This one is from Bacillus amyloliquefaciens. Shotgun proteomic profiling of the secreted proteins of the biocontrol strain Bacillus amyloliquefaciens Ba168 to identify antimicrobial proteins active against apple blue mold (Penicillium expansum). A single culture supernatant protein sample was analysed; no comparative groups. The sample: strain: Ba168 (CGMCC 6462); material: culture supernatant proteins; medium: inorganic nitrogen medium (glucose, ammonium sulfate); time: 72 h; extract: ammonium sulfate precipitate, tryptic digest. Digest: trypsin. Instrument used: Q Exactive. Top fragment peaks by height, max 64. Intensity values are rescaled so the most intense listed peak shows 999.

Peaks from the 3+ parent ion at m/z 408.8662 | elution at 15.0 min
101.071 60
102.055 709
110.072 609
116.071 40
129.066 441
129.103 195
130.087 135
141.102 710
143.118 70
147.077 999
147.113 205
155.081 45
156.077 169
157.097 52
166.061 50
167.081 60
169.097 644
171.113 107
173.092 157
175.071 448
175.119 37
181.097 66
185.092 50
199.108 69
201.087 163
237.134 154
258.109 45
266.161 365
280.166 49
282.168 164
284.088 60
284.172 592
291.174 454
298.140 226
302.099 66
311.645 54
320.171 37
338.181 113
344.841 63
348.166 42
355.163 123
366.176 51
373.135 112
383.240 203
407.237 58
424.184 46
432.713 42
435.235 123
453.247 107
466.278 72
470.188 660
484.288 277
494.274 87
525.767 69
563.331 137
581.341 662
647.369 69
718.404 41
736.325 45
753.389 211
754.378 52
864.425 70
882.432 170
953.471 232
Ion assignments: 147.113 [y1] | 284.172 [y2] | 383.240 [y3] | 484.288 [y4] | 581.341 [y5] | 291.174 [y5++] | 753.389 [y7] | 882.432 [y8] | 953.471 [y9] | 525.767 [y10++] | 175.071 [b2] | 129.103 [y1-H2O] | 130.087 [y1-NH3] | 266.161 [y2-H2O] | 466.278 [y4-H2O] | 563.331 [y5-H2O] | 282.168 [y5-H2O++] | 864.425 [y8-H2O] | 432.713 [y8-H2O++] | 147.077 [a2] | 141.102 [PA-CO internal] | 157.097 [SP-CO internal] | 167.081 [SP-H2O internal] | 169.097 [PA internal] | 171.113 [PT-CO internal] | 173.092 [AE-CO internal] | 181.097 [PT-H2O internal] | 185.092 [SP internal] | 199.108 [PT internal] | 201.087 [AE internal] | 237.134 [VH internal] | 258.109 [AEG internal] | 284.088 [EGD-H2O internal] | 298.140 [PAE internal] | 302.099 [EGD internal] | 320.171 [TVH-H2O internal] | 338.181 [TVH internal] | 355.163 [PAEG internal] | 373.135 [AEGD internal] | 435.235 [PTVH internal] | 470.188 [PAEGD internal] | 102.055 [imm. E] | 110.072 [imm. H]
Leading candidate: SSPAEGDPTVHK
Estimated confidence: almost certain, 99%
Formula: C51H81N15O20
Error: -1.2 ppm
Share of listed intensity explained: 87%
Measured neutral mass: 1223.577 Da